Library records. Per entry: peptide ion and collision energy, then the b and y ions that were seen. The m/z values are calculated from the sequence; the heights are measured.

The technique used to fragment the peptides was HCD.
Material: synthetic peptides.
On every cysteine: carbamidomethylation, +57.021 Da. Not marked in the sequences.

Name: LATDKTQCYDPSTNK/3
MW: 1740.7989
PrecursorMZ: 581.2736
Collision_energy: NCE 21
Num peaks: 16
185.128 230 b2
273.648 20 y5++
286.176 10 b3
459.721 20 b8++
492.708 20 y8++
546.288 160 y5
598.766 80 b10++
661.315 50 y6
671.309 20 y11++
728.822 70 y12++
758.404 10 b7
779.346 999 y13++
814.865 280 y14++
824.378 40 y7
984.409 10 y8
1196.525 10 b10

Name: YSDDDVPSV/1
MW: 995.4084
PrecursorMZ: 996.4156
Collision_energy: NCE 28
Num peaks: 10
205.118 50 y2
251.103 70 b2
302.171 999 y3
366.130 70 b3
401.239 70 y4
481.157 150 b4
596.183 410 b5
695.252 320 b6
792.305 20 b7
879.337 20 b8

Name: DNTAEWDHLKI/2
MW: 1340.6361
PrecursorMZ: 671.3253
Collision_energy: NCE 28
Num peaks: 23
132.102 110 y1
230.077 969 b2
260.197 599 y2
313.187 30 y5++
331.125 599 b3
373.281 170 y3
402.162 160 b4
470.748 40 y7++
506.267 90 y8++
510.340 360 y4
531.205 150 b5
556.790 300 y9++
613.812 160 y10++
625.367 330 y5
717.284 40 b6
811.446 789 y6
832.311 50 b7
940.489 999 y7
969.370 190 b8
1011.526 999 y8
1082.454 240 b9
1112.573 460 y9
1210.549 50 b10

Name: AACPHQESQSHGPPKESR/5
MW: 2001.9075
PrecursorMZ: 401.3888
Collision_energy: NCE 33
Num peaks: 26
143.081 311 b2
175.119 610 y1
262.151 999 y2
303.112 52 b3
303.163 117 y8+++
308.674 78 y5++
357.201 467 y6++
385.711 363 y7++
391.194 869 y3
403.871 39 y11+++
454.241 480 y8++
497.757 298 y9++
519.289 311 y4
535.257 960 y14+++
561.786 52 y10++
567.608 298 y15+++
605.302 246 y11++
616.341 895 y5
620.952 39 y16+++
669.823 260 y12++
713.394 726 y6
733.853 350 y13++
770.416 986 y7
802.382 169 y14++
907.474 104 y8
994.506 52 y9

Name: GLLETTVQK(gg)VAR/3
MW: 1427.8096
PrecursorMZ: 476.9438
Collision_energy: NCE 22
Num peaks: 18
171.113 170 b2
175.119 30 y1
246.156 40 y2
284.197 70 b3
294.185 30 y4++
345.224 50 y3
358.214 40 y5++
407.748 40 y6++
458.272 70 y7++
508.796 280 y8++
573.317 370 y9++
587.362 60 y4
629.859 999 y10++
715.421 110 y5
814.489 40 y6
915.537 30 y7
1016.585 30 y8
1084.600 10 b9

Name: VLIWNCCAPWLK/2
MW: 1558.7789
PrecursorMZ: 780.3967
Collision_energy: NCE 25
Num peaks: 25
147.113 130 y1
213.160 799 b2
260.197 100 y2
326.244 310 b3
446.276 40 y3
467.717 10 y7++
512.323 120 b4
524.739 50 y8++
543.329 559 y4
614.366 110 y5
617.778 440 y9++
626.366 70 b5
674.320 539 y10++
730.862 70 y11++
774.397 180 y6
786.397 30 b6
934.427 370 y7
946.427 20 b7
1017.464 100 b8
1048.470 799 y8
1234.550 999 y9
1300.597 40 b10
1347.634 330 y10
1413.681 40 b11
1460.718 20 y11

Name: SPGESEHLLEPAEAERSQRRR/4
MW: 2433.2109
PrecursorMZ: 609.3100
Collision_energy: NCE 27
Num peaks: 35
175.119 88 y1
185.092 165 b2
242.114 77 b3
286.842 77 y6+++
353.536 55 y8+++
362.648 33 b7++
371.156 132 b4
419.190 44 b8++
429.760 22 y6++
452.580 362 y11+++
458.188 22 b5
475.733 33 b9++
495.594 55 y12+++
529.800 33 y8++
533.289 110 y13+++
540.254 77 b10++
570.983 198 y14+++
587.231 22 b6
594.321 77 y9++
616.670 340 y15+++
629.840 11 y10++
659.684 165 y16+++
678.366 285 y11++
688.695 560 y17+++
724.290 55 b7
731.709 187 y18+++
742.887 77 y12++
750.716 999 y19+++
754.040 55 b20+++
783.067 66 y20+++
799.430 88 y13++
837.374 33 b8
855.972 33 y14++
950.458 11 b9
1079.500 55 b10

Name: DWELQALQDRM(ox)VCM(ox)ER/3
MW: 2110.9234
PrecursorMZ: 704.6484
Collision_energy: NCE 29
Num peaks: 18
175.119 111 y1
302.114 999 b2
304.162 12 y2
431.156 604 b3
507.220 111 y7++
544.240 86 b4
564.733 74 y8++
611.228 25 y4
628.763 136 y9++
672.299 25 b5
685.305 247 y10++
720.823 629 y11++
743.336 37 b6
784.853 617 y12++
831.374 25 b13++
841.395 703 y13++
856.420 37 b7
905.916 752 y14++

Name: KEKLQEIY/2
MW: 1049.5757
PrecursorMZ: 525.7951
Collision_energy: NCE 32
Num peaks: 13
182.081 889 y1
258.145 120 b2
295.165 280 y2
314.195 30 b5++
378.716 360 b6++
386.240 130 b3
435.258 350 b7++
499.324 100 b4
627.382 230 b5
756.425 999 b6
793.445 100 y6
869.509 390 b7
922.488 110 y7